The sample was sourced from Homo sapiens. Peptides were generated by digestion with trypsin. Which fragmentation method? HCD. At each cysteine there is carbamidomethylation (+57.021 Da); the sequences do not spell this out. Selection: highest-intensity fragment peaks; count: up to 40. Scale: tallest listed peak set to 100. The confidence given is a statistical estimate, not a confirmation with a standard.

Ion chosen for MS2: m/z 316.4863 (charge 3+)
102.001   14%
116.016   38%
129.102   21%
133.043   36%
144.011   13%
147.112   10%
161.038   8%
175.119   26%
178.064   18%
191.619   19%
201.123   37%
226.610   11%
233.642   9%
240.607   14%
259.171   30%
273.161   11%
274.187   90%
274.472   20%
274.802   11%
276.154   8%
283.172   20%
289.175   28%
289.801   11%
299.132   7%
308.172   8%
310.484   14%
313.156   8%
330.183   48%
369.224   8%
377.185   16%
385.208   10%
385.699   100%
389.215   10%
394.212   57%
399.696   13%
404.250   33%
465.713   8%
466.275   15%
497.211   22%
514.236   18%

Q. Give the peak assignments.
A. [(175.119, "y1 +R"), (274.187, "y2 +V"), (389.215, "y3 +D"), (273.161, "y4^2+ +R"), (330.183, "y5^2+ +N"), (394.212, "y6^2+ +Q"), (385.208, "y6-18^2+"), (385.699, "y6-17^2+"), (133.043, "a1"), (310.484, "precursor-18^3+"), (514.236, "int. QNRD")]

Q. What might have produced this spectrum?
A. {"CQNRDVR": "secure, 99%"}

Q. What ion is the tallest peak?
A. m/z: 385.699 | Ion: y6-17^2+ | Description: the last 6 residues (QNRDVR), charge 2+ after loss of ammonia

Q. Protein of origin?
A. Lysozyme C (LYZ, P61626), residues 134 to 140.

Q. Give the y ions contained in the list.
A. y1, y2, y3, y4, y5 and y6.